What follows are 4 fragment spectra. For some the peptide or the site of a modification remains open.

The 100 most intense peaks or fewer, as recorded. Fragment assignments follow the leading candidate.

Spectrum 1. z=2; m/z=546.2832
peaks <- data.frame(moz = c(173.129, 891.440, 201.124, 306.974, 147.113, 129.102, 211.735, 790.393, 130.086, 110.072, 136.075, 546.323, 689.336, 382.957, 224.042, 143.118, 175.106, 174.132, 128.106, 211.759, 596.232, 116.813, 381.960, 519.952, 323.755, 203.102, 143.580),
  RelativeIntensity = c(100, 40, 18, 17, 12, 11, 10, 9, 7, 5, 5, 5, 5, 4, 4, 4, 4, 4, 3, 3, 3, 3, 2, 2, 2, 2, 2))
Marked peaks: y1 +K (147.113) | y8 (790.393) | y9 +T (891.440) | b2 +SI (201.124) | y1-H2O (129.102) | y1-NH3 (130.086) | a2 (173.129) | internal-TT-CO (175.106) | internal-TT (203.102) | a2 isotope (174.132)
First choice: SITTN(-nh3)GSSTIK - 0.35; or something else - 0.65

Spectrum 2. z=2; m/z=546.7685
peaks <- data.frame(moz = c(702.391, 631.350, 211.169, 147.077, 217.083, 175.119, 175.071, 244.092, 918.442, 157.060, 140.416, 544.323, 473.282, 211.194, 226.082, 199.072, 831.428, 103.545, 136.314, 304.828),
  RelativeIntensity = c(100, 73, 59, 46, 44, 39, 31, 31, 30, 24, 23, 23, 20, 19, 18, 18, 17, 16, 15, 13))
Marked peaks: y1 +R (175.119) | y4 +NLA (473.282) | y5 +A (544.323) | y6 +S (631.350) | y7 +A (702.391) | y8 +E (831.428) | b2 +SS (175.071) | b2-H2O (157.060) | b3-H2O (244.092) | a2 (147.077) | internal-SE-H2O (199.072) | internal-SE (217.083)
First choice: SSSEASANLAR - 0.99

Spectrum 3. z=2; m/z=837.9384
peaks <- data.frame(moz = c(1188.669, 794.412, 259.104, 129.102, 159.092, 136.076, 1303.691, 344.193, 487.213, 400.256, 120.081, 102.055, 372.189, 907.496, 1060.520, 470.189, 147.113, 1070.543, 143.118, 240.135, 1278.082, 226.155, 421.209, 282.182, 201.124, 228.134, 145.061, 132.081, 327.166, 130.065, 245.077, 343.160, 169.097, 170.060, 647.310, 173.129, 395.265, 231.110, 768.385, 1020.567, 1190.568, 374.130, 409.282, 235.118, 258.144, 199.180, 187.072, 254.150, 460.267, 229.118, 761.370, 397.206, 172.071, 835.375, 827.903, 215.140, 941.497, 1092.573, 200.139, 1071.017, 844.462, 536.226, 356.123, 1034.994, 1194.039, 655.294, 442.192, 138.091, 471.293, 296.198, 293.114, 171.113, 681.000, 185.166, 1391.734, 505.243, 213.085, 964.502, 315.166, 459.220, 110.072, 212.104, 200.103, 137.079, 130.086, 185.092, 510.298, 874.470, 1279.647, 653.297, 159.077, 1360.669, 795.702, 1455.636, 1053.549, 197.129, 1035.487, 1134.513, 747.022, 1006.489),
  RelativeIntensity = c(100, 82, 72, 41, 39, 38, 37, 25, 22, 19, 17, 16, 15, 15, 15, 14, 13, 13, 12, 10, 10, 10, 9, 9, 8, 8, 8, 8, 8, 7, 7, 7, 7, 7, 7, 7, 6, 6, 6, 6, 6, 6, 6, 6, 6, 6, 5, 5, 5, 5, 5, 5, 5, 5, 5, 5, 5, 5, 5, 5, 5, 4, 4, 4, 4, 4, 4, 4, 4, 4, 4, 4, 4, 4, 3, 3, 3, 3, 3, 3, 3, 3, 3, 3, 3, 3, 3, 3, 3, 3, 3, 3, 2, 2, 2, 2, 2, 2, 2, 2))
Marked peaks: y1 +K (147.113) | y3 +ME(me) (421.209) | y6 +PYI (794.412) | y7 +I (907.496) | y8 +L (1020.567) | y10 +PA (1188.669) | y11 +D (1303.691) | b2 +SG (145.061) | b3 +N (259.104) | b4 +I (372.189) | b5 +D (487.213) | b7 +PA (655.294) | b8 +L (768.385) | y1-H2O (129.102) | y1-NH3 (130.086) | b5-NH3 (470.189) | a3 (231.110) | a4 (344.193) | a5 (459.220) | internal-PA (169.097) | internal-GN (172.071) | internal-DP-CO (185.092) | internal-NI-CO (200.139) | internal-ID-CO (201.124) | internal-DP (213.085) | internal-NI (228.134) | internal-ID (229.118) | internal-PAL (282.182) | internal-NID (343.160) | internal-PALI (395.265) | internal-IDPA (397.206) | imm. Y (136.076) | imm. Y isotope (137.079)
First choice: SGNIDPALIPYIME(me)K - 0.40; or something else - 0.60

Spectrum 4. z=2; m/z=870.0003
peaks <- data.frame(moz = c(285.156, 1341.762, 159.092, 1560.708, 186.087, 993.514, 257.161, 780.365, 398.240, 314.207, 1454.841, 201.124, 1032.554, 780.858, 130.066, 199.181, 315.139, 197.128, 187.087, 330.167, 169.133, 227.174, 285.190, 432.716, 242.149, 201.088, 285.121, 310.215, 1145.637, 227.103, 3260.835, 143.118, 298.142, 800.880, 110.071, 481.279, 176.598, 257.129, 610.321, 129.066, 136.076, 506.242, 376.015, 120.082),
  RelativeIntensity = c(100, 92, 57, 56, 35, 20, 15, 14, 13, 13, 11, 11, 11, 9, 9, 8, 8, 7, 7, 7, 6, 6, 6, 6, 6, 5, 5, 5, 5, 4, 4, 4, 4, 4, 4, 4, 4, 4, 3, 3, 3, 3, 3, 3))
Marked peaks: y4 (506.242) | y10 (1032.554) | y11 +I (1145.637) | y13 +PV (1341.762) | y14 +L (1454.841) | b2 +NA (186.087) | b3 +V (285.156) | b4 +L (398.240) | a3 (257.161) | internal-PV-CO (169.133) | internal-PV (197.128) | internal-LL-CO (199.181) | internal-SL (201.124) | internal-LL (227.174) | internal-SLL (314.207)
First choice: NAVLPVIAASLLASE(me)EK - 0.20; or NAVLPVIAASLLASEE(me)K - 0.20; or something else - 0.60

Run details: Material from Bacillus subtilis subsp. subtilis str. 168 was analysed. Protease used: trypsin. Data acquired on Q Exactive.